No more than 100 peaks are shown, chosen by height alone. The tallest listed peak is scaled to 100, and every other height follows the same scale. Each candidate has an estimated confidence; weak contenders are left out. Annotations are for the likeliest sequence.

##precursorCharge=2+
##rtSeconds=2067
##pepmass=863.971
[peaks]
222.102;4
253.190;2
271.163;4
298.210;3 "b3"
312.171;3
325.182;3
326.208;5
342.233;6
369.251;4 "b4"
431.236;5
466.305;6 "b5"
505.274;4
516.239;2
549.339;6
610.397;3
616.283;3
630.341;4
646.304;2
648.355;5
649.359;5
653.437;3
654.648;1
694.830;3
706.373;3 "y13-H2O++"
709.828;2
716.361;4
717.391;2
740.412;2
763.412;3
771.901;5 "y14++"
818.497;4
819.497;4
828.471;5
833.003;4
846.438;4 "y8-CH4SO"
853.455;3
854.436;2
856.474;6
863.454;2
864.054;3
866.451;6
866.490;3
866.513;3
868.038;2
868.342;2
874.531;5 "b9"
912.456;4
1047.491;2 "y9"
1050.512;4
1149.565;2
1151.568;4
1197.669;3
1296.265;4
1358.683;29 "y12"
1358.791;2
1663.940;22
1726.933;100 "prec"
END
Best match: ALLAPITHGYM(+15.99)AVTPR [fairly high, 90%]
Modified residues: oxidation on M11
Elemental formula: C78H127N21O21S
Monoisotopic mass: 1725.9236 Da
Precursor neutral mass: 1725.927 Da
Order not shown by the fragments: A1-L2, I6-T7, H8-G9, Y10-R16

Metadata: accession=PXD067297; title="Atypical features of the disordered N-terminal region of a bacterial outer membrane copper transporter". Species sampled: Caulobacter vibrioides NA1000. Caulobacter vibrioides strains with mutated or truncated PcoB (outer membrane copper transporter) and PcoA were compared by proteomics of periplasmic/outer membrane fractions. The study asks how the PcoB N-terminal domain affects PcoA and PcoB abundance and stability. Experimental condition: strain: NA1000; medium: PYE. Proteins were cut into peptides with trypsin. Acquisition instrument: timsTOF Pro.